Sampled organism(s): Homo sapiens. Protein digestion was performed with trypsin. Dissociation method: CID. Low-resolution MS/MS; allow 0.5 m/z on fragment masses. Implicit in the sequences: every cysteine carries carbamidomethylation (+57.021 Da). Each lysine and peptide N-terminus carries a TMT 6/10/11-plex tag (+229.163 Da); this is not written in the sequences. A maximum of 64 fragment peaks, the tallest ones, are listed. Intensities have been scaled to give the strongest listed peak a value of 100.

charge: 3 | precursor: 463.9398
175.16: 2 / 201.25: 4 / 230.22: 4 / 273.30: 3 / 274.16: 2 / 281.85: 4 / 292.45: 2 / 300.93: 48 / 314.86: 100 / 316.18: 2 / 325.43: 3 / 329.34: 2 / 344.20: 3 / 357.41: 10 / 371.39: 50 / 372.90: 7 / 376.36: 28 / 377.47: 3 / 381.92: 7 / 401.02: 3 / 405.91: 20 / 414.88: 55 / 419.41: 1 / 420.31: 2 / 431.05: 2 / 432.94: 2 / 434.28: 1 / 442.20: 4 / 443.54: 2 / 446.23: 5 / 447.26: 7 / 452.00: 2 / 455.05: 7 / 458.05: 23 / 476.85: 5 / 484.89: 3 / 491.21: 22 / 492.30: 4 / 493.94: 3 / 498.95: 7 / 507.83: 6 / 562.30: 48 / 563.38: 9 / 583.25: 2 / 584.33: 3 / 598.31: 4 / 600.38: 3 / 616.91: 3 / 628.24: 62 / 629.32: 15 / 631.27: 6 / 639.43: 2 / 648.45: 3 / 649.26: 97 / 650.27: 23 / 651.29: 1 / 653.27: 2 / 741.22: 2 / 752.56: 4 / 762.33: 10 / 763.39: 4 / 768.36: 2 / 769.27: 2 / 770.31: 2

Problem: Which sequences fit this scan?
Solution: {"NFHISWK": "high, 99%"}

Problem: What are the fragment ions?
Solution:
- 314.86: b3^2+
- 344.20: b1
- 371.39: b4^2+
- 376.36: y1
- 377.47: y1 iso1
- 405.91: b5-H2O^2+
- 414.88: b5^2+
- 458.05: precursor-H2O^3+
- 491.21: b2
- 492.30: b2 iso1
- 507.83: b6^2+
- 562.30: y2
- 563.38: y2 iso1
- 628.24: b3
- 629.32: b3 iso1
- 631.27: y3-H2O
- 649.26: y3
- 650.27: y3 iso1
- 762.33: y4
- 763.39: y4 iso1

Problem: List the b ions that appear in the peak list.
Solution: b1, b2, b3, b4, b5 and b6.

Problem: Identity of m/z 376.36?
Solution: For m/z 376.36, the assignment is y1: the last residue (K), charge 1+.